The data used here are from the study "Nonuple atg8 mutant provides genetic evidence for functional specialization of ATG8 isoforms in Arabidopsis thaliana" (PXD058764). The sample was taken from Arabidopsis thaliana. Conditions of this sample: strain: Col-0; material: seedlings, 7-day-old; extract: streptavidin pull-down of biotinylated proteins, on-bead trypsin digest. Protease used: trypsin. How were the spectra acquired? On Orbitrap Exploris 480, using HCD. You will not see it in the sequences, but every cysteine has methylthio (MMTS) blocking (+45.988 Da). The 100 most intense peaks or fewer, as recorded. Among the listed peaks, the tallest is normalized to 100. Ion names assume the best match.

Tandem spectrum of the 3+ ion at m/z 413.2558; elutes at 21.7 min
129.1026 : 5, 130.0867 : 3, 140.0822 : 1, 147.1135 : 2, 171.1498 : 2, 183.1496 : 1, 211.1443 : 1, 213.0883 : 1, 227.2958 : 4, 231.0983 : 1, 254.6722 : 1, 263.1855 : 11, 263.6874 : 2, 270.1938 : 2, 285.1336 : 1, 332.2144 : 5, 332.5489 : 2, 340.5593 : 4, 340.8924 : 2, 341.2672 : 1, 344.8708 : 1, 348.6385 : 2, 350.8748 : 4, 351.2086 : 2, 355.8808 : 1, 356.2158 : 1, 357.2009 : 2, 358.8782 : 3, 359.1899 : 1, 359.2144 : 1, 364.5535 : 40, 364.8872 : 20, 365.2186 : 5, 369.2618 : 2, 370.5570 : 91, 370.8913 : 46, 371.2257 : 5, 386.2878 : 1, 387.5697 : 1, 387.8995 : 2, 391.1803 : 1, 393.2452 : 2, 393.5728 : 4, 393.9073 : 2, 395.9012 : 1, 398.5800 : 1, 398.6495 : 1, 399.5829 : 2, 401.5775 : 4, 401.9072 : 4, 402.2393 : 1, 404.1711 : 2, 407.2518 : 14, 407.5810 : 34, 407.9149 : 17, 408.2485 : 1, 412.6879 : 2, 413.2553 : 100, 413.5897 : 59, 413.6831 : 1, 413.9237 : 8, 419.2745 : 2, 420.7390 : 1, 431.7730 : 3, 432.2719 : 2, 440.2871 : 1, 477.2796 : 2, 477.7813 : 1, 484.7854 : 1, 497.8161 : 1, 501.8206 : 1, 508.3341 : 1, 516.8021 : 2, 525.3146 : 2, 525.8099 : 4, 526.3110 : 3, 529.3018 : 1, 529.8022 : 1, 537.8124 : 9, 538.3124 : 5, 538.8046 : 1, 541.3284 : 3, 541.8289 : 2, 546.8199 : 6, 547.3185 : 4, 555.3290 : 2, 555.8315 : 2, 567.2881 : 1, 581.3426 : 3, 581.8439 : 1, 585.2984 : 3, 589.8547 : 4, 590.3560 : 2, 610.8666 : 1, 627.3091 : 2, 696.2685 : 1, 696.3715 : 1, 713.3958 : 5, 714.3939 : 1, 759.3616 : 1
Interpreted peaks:
  129.1026 y1-H2O
  130.0867 y1-NH3
  147.1135 y1
  254.6722 b4-NH3(2+)
  263.1855 b4(2+)
  263.6874 b4(2+)+i
  270.1938 b2
  341.2672 a3
  357.2009 y6(2+)
  359.1899 y3
  369.2618 b3
  407.2518 parent-H2O(3+)
  407.5810 parent-NH3(3+)
  407.9149 parent-NH3(3+)+i
  408.2485 parent-NH3(3+)+2i
  413.2553 parent(3+)
  413.5897 parent(3+)+i
  413.9237 parent(3+)+2i
  431.7730 b7-NH3(2+)
  432.2719 b7-NH3(2+)+i
  440.2871 b7(2+)
  484.7854 y8(2+)
  508.3341 b4-NH3
  537.8124 b9-NH3(2+)
  538.3124 b9-NH3(2+)+i
  541.3284 y9(2+)
  541.8289 y9(2+)+i
  567.2881 internal PTRPD
  696.3715 y6-NH3
  713.3958 y6
  714.3939 y6+i
Candidates, best first:
1. RLVRPTRPDK, almost certain
Calculated monoisotopic mass: 1236.7415 Da
Matched intensity: 48%
Backbone bonds with an ion: 6 of 9
Termini: one end was not made by the enzyme